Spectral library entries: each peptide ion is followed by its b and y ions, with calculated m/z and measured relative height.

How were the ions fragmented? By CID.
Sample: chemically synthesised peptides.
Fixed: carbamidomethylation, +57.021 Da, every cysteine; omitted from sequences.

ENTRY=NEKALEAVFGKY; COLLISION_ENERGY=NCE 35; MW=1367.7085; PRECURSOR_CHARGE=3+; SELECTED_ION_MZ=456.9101
mass/charge & height & annotation \\
182.081 & 0.05 & y1+ \\
186.598 & 0.02 & b3++ \\
257.637 & 0.20 & y4++ \\
278.658 & 0.02 & b5++ \\
307.171 & 0.15 & y5++ \\
310.176 & 0.04 & y2+ \\
342.689 & 0.16 & y6++ \\
367.198 & 0.36 & y3+ \\
372.188 & 0.04 & b3+ \\
378.698 & 0.27 & b7++ \\
407.211 & 0.02 & y7++ \\
428.232 & 0.70 & b8++ \\
443.225 & 0.08 & b4+ \\
499.271 & 0.06 & y9++ \\
501.766 & 0.48 & b9++ \\
514.266 & 1.00 & y4+ \\
530.277 & 0.03 & b10++ \\
556.309 & 0.04 & b5+ \\
563.319 & 0.01 & y10++ \\
594.325 & 0.22 & b11++ \\
613.334 & 0.10 & y5+ \\
627.840 & 0.03 & y11++ \\
684.372 & 0.05 & y6+ \\
685.352 & 0.12 & b6+ \\
756.389 & 0.32 & b7+ \\
855.457 & 0.15 & b8+ \\

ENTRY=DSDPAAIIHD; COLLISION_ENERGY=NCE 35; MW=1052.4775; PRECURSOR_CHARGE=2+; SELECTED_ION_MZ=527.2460
mass/charge & height & annotation \\
203.066 & 0.08 & b2+ \\
271.104 & 0.23 & y2+ \\
318.093 & 0.32 & b3+ \\
368.703 & 0.66 & y7++ \\
384.188 & 0.61 & y3+ \\
415.146 & 0.04 & b4+ \\
426.217 & 0.33 & y8++ \\
460.727 & 0.10 & b9++ \\
469.733 & 0.02 & y9++ \\
486.183 & 0.08 & b5+ \\
497.272 & 0.40 & y4+ \\
557.220 & 0.28 & b6+ \\
568.309 & 0.13 & y5+ \\
639.346 & 0.06 & y6+ \\
670.304 & 0.47 & b7+ \\
736.399 & 1.00 & y7+ \\
783.388 & 0.24 & b8+ \\
851.426 & 0.24 & y8+ \\

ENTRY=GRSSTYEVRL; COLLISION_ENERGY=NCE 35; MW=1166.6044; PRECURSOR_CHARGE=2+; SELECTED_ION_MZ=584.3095
mass/charge & height & annotation \\
214.130 & 0.04 & b2+ \\
288.203 & 0.04 & y2+ \\
387.271 & 0.87 & y3+ \\
388.194 & 0.10 & b4+ \\
440.712 & 0.02 & b8++ \\
489.242 & 0.04 & b5+ \\
516.314 & 0.06 & y4+ \\
518.762 & 0.33 & b9++ \\
555.799 & 0.04 & y9++ \\
652.305 & 0.08 & b6+ \\
679.377 & 0.04 & y5+ \\
780.425 & 0.06 & y6+ \\
781.348 & 1.00 & b7+ \\
867.457 & 0.08 & y7+ \\
880.416 & 0.10 & b8+ \\
954.489 & 0.12 & y8+ \\

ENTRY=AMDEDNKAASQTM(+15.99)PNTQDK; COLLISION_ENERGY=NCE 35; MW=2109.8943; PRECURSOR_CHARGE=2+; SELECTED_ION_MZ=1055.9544
mass/charge & height & annotation \\
390.198 & 0.01 & y3+ \\
491.246 & 0.11 & y4+ \\
517.216 & 0.03 & b10++ \\
539.745 & 0.02 & y9++ \\
562.181 & 0.12 & b5+ \\
581.246 & 0.03 & b11++ \\
583.261 & 0.03 & y10++ \\
605.289 & 0.03 & y5+ \\
676.224 & 0.09 & b6+ \\
702.342 & 1.00 & y6+ \\
753.814 & 0.02 & b14++ \\
775.367 & 0.39 & y14++ \\
804.319 & 0.17 & b7+ \\
832.881 & 0.03 & y15++ \\
849.377 & 0.26 & y7+ \\
875.356 & 0.27 & b8+ \\
897.402 & 0.28 & y16++ \\
925.388 & 0.01 & b17++ \\
946.393 & 0.67 & b9+ \\
950.425 & 0.32 & y8+ \\
954.916 & 0.14 & y17++ \\
982.902 & 0.12 & b18++ \\
1020.436 & 0.18 & y18++ \\
1033.426 & 0.24 & b10+ \\
1078.483 & 0.05 & y9+ \\
1161.484 & 0.35 & b11+ \\
1165.515 & 0.56 & y10+ \\
1236.552 & 0.39 & y11+ \\
1262.532 & 0.08 & b12+ \\
1307.590 & 0.64 & y12+ \\
1409.567 & 0.45 & b13+ \\
1435.685 & 0.04 & y13+ \\
1506.620 & 0.03 & b14+ \\
1549.728 & 0.12 & y14+ \\
1849.769 & 0.02 & b17+ \\
1964.796 & 0.02 & b18+ \\

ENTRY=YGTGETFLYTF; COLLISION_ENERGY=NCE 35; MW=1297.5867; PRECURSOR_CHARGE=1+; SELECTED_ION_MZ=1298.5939
mass/charge & height & annotation \\
430.197 & 0.03 & y3+ \\
508.204 & 0.12 & b5+ \\
609.251 & 0.12 & b6+ \\
690.350 & 0.03 & y5+ \\
756.320 & 0.21 & b7+ \\
791.397 & 0.06 & y6+ \\
869.404 & 0.62 & b8+ \\
1032.467 & 1.00 & b9+ \\
1078.509 & 0.06 & y9+ \\
1133.515 & 0.59 & b10+ \\

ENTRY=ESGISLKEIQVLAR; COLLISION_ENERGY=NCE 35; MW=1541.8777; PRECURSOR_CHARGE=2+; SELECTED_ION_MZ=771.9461
mass/charge & height & annotation \\
246.156 & 0.03 & y2+ \\
274.103 & 0.03 & b3+ \\
359.240 & 0.13 & y3+ \\
387.187 & 0.03 & b4+ \\
422.724 & 0.01 & b8++ \\
458.309 & 0.11 & y4+ \\
474.219 & 0.04 & b5+ \\
479.266 & 0.08 & b9++ \\
535.340 & 0.03 & y9++ \\
543.295 & 0.02 & b10++ \\
578.856 & 0.32 & y10++ \\
586.367 & 0.26 & y5+ \\
587.304 & 0.15 & b6+ \\
592.830 & 0.02 & b11++ \\
635.398 & 0.09 & y11++ \\
649.372 & 0.03 & b12++ \\
663.909 & 0.32 & y12++ \\
684.890 & 0.03 & b13++ \\
699.451 & 0.43 & y6+ \\
707.425 & 0.53 & y13++ \\
715.398 & 0.08 & b7+ \\
828.494 & 1.00 & y7+ \\
844.441 & 0.09 & b8+ \\
956.589 & 0.83 & y8+ \\
957.525 & 0.40 & b9+ \\
1069.673 & 0.31 & y9+ \\
1085.584 & 0.03 & b10+ \\
1156.705 & 0.58 & y10+ \\
1184.652 & 0.04 & b11+ \\
1269.789 & 0.01 & y11+ \\
1297.736 & 0.06 & b12+ \\
1368.773 & 0.05 & b13+ \\
1413.842 & 0.01 & y13+ \\

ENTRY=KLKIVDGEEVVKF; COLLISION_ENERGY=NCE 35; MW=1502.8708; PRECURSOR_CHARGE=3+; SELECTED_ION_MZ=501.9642
mass/charge & height & annotation \\
166.086 & 0.24 & y1+ \\
197.128 & 0.10 & y3++ \\
242.186 & 0.05 & b2+ \\
246.663 & 0.02 & y4++ \\
291.721 & 0.03 & b5++ \\
294.181 & 0.21 & y2+ \\
349.234 & 0.10 & b6++ \\
370.281 & 0.06 & b3+ \\
375.705 & 0.05 & y6++ \\
377.745 & 0.03 & b7++ \\
393.250 & 0.17 & y3+ \\
404.216 & 0.03 & y7++ \\
442.266 & 0.11 & b8++ \\
461.729 & 0.05 & y8++ \\
483.365 & 0.41 & b4+ \\
492.318 & 0.29 & y4+ \\
506.787 & 0.03 & b9++ \\
511.264 & 0.03 & y9++ \\
556.322 & 0.32 & b10++ \\
567.806 & 0.03 & y10++ \\
582.434 & 0.36 & b5+ \\
605.856 & 0.22 & b11++ \\
621.361 & 0.33 & y5+ \\
631.853 & 0.17 & y11++ \\
669.903 & 1.00 & b12++ \\
688.395 & 0.38 & y12++ \\
697.461 & 0.08 & b6+ \\
750.403 & 0.03 & y6+ \\
754.482 & 0.03 & b7+ \\
807.425 & 0.14 & y7+ \\
883.525 & 0.03 & b8+ \\
922.452 & 0.06 & y8+ \\
1012.567 & 0.03 & b9+ \\
1111.636 & 0.05 & b10+ \\
1210.704 & 0.08 & b11+ \\

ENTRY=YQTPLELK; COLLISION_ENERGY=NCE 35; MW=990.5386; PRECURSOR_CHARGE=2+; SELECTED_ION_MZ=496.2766
mass/charge & height & annotation \\
260.197 & 0.11 & y2+ \\
292.129 & 0.56 & b2+ \\
389.239 & 0.01 & y3+ \\
393.177 & 0.12 & b3+ \\
414.745 & 0.01 & y7++ \\
599.376 & 0.32 & y5+ \\
700.424 & 1.00 & y6+ \\
732.356 & 0.05 & b6+ \\
828.483 & 0.03 & y7+ \\

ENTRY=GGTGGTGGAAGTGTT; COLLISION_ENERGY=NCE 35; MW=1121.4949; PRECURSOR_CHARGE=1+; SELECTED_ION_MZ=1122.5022
mass/charge & height & annotation \\
436.204 & 0.17 & y5+ \\
507.241 & 0.28 & y6+ \\
545.231 & 0.11 & b8+ \\
578.278 & 0.22 & y7+ \\
616.269 & 0.28 & b9+ \\
635.299 & 0.33 & y8+ \\
687.306 & 0.44 & b10+ \\
692.321 & 0.72 & y9+ \\
744.327 & 0.22 & b11+ \\
793.369 & 0.39 & y10+ \\
845.375 & 0.56 & b12+ \\
850.390 & 0.61 & y11+ \\
902.396 & 0.28 & b13+ \\
907.412 & 1.00 & y12+ \\
1003.444 & 0.89 & b14+ \\
1008.459 & 0.72 & y13+ \\

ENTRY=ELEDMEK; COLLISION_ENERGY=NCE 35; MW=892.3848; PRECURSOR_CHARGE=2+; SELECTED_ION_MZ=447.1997
mass/charge & height & annotation \\
147.113 & 0.19 & y1+ \\
243.134 & 0.04 & b2+ \\
261.615 & 0.01 & y4++ \\
276.155 & 0.44 & y2+ \\
326.136 & 0.22 & y5++ \\
372.177 & 0.02 & b3+ \\
407.196 & 0.31 & y3+ \\
487.203 & 0.01 & b4+ \\
522.223 & 1.00 & y4+ \\
651.265 & 0.36 & y5+ \\
747.287 & 0.03 & b6+ \\

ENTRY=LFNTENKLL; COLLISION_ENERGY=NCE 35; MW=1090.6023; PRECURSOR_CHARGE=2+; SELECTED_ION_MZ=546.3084
mass/charge & height & annotation \\
244.166 & 0.02 & y4++ \\
245.186 & 0.13 & y2+ \\
261.160 & 0.24 & b2+ \\
359.211 & 0.02 & y6++ \\
373.281 & 0.05 & y3+ \\
375.203 & 0.12 & b3+ \\
416.232 & 0.24 & y7++ \\
424.219 & 0.13 & b7++ \\
476.250 & 0.12 & b4+ \\
480.761 & 1.00 & b8++ \\
487.324 & 0.12 & y4+ \\
489.766 & 0.40 & y8++ \\
605.293 & 0.08 & b5+ \\
616.366 & 0.09 & y5+ \\
717.414 & 0.15 & y6+ \\
719.336 & 0.06 & b6+ \\
831.457 & 0.53 & y7+ \\
847.431 & 0.26 & b7+ \\
960.515 & 0.67 & b8+ \\
978.525 & 0.01 & y8+ \\